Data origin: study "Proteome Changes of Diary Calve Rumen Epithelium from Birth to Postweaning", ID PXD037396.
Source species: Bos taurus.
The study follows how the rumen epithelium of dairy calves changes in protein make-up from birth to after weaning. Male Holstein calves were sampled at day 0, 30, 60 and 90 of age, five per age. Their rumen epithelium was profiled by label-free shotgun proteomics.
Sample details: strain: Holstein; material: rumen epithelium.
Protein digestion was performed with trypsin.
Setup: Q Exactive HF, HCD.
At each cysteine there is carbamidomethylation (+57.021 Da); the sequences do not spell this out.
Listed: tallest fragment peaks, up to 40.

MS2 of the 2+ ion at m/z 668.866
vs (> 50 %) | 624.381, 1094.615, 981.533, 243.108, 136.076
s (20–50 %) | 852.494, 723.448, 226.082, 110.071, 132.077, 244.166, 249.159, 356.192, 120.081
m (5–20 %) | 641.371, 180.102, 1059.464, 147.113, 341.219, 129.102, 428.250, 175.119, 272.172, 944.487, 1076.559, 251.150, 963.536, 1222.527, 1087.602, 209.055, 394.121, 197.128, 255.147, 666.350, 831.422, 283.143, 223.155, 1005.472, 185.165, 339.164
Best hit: NQLEEVPAALPR, confident
Mods: none | Molecular formula: C58H97N17O19 | Calculated mass: 1335.7147 Da | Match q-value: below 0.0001 | Residues the ladder does not order: N1-Q2, P7-L10
Identified fragments:
- y1, 175.119
- internal VP, 197.128
- b2-17, 226.082
- b2, 243.108
- y2-17, 255.147
- y2, 272.172
- b3-17, 339.164
- b3, 356.192
- y6, 624.381
- y7, 723.448
- y8, 852.494
- y9, 981.533
- y10, 1094.615